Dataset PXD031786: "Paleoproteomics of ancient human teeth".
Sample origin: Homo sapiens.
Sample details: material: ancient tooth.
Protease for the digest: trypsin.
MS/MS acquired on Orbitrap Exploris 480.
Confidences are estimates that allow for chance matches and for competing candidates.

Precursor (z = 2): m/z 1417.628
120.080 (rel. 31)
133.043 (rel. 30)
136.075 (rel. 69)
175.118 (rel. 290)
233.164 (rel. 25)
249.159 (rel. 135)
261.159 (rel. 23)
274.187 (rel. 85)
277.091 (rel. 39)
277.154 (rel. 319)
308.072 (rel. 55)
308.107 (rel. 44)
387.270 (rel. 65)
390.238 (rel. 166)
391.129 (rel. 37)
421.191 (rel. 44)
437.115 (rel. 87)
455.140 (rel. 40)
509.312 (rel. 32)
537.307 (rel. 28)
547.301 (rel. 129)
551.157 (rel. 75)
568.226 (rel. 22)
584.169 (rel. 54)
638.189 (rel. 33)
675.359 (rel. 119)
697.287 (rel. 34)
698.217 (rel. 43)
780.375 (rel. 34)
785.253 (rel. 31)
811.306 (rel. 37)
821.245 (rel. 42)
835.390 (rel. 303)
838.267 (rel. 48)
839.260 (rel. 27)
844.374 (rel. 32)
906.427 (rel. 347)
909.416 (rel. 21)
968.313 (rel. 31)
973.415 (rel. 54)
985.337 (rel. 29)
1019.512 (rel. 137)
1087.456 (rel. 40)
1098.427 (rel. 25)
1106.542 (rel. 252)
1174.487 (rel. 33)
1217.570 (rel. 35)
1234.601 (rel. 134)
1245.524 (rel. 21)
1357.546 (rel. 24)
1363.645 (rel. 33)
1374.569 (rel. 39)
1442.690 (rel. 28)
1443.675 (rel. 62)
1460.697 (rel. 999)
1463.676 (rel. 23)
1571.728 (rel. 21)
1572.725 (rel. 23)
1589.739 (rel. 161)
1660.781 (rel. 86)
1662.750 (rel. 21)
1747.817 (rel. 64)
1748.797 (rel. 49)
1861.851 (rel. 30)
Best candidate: YLLFC(cam)M(ox)ENSAEPEQSLAC(cam)QC(cam)LVR - very strong
Mods: carbamidomethylation on C5, oxidation on M6, carbamidomethylation on C18 and carbamidomethylation on C20; Formula: C119H188N32O40S4; Monoisotopic mass: 2833.2543 Da; Intensity explained: 90%; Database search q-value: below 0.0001; Source protein: Beta-lactoglobulin (LGB, P02754); Taxon: Bos taurus; Measured neutral mass: 2833.241 Da
Annotation: 120.08 is F immonium, 133.04 is C(cam) immonium, 136.08 is Y immonium, 175.12 is y1+, 233.16 is int(LF-CO), 249.16 is a2+, 261.16 is int(LF), 274.19 is y2+, 277.15 is b2+, 308.07 is int(C(cam)M(ox)), 308.11 is int(FC(cam)), 387.27 is y3+, 390.24 is b3+, 391.13 is int(M(ox)EN), 421.19 is int(LFC(cam)), 437.12 is int(C(cam)M(ox)E), 455.14 is int(FC(cam)M(ox)), 509.31 is a4+, 537.31 is b4+, 547.30 is y4+, 551.16 is int(C(cam)M(ox)EN), 568.23 is int(LFC(cam)M(ox)), 675.36 is y5+, 780.38 is b6-CH4SO+, 835.39 is y6+, 844.37 is b6+, 906.43 is y7+, 909.42 is b7-CH4SO+, 973.42 is b7+, 1019.51 is y8+, 1087.46 is b8+, 1106.54 is y9+, 1174.49 is b9+, 1217.57 is y10-NH3+, 1234.60 is y10+, 1245.52 is b10+, 1357.55 is b11-NH3+, 1363.65 is y11+, 1374.57 is b11+, 1442.69 is y12-H2O+, 1443.68 is y12-NH3+, 1460.70 is y12+, 1571.73 is y13-H2O+, 1572.73 is y13-NH3+, 1589.74 is y13+, 1660.78 is y14+, 1747.82 is y15+, 1861.85 is y16+